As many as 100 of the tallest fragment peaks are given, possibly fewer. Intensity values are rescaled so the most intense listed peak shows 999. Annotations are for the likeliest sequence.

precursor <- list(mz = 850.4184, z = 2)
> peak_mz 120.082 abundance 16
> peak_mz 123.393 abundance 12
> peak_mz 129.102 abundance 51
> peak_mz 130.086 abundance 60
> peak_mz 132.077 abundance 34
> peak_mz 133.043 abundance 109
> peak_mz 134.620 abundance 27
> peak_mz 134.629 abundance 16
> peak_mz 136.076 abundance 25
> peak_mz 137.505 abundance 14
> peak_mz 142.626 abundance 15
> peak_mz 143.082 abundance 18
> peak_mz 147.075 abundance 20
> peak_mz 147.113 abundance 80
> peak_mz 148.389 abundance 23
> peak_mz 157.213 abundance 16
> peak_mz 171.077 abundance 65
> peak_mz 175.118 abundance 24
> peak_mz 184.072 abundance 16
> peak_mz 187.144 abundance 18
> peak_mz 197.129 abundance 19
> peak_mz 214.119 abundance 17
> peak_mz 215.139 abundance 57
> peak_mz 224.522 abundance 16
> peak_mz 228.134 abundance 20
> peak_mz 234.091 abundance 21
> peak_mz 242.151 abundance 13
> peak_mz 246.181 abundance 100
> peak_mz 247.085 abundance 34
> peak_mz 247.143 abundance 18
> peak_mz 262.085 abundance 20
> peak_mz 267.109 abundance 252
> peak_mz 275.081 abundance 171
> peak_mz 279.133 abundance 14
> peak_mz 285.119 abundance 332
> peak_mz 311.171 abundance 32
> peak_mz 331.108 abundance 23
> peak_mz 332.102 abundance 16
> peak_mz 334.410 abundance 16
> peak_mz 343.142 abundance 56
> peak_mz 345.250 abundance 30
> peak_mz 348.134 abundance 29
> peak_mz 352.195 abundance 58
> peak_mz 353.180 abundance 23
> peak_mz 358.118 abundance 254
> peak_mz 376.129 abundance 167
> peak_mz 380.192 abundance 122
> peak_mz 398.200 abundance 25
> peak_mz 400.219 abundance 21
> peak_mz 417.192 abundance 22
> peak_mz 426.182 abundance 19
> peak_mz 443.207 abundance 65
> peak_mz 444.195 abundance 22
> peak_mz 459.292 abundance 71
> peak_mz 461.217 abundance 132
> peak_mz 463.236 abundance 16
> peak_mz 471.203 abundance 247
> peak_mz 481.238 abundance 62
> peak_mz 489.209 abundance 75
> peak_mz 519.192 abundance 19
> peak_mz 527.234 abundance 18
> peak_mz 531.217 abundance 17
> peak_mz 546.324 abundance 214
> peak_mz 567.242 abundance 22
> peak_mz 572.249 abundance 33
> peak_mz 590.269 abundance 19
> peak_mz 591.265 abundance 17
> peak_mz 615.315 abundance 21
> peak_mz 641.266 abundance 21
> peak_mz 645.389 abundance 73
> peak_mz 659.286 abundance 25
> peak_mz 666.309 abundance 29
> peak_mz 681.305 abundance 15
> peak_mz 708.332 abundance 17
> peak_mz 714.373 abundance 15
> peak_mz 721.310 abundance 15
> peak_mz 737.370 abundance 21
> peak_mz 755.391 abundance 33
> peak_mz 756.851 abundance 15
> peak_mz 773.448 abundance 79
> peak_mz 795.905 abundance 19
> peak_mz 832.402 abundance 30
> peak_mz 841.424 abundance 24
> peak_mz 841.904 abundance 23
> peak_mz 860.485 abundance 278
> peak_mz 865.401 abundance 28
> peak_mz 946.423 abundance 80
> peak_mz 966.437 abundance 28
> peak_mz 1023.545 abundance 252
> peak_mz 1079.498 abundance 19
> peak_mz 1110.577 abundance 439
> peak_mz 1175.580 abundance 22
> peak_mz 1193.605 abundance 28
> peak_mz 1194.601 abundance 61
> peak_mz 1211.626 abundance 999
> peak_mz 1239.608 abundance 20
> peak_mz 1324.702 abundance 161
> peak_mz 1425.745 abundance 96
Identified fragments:
147.113	y1
246.181	y2
345.250	y3
459.292	y4
546.324	y5
645.389	y6
773.448	y7
860.485	y8
1023.545	y9
1110.577	y10
1211.626	y11
1324.702	y12
1425.745	y13
275.081	b3
376.129	b4
489.209	b5
129.102	y1-H2O
130.086	y1-NH3
1193.605	y11-H2O
1194.601	y11-NH3
358.118	b4-H2O
471.203	b5-H2O
572.249	b6-H2O
659.286	b7-H2O
247.085	a3
348.134	a4
461.217	a5
841.904	p-NH3++
187.144	int(TI-CO)
197.129	int(TI-H2O)
214.119	int(NV)
215.139	int(TI)
228.134	int(QV)
234.091	int(C[Carbamidomethyl]T-CO)
262.085	int(C[Carbamidomethyl]T)
400.219	int(VSNV)
133.043	imm. C(cam)
136.076	imm. Y
Rank 1: GGC[Carbamidomethyl]TITSYSQVSNVVK
Probability correct: 99%
Mods: carbamidomethylation on C3
Calculated mass: 1698.8247 Da
Mass error: -1.4 ppm
Matched intensity: 68%
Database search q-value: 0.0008
Peptide ends: one end was not made by the enzyme

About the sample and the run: Taxonomy: Psylliodes chrysocephalus. Sample details: material: whole body, adult females (pool of 4). The peptides come from proteins digested with trypsin. Acquisition details: instrument Q Exactive, fragmentation HCD.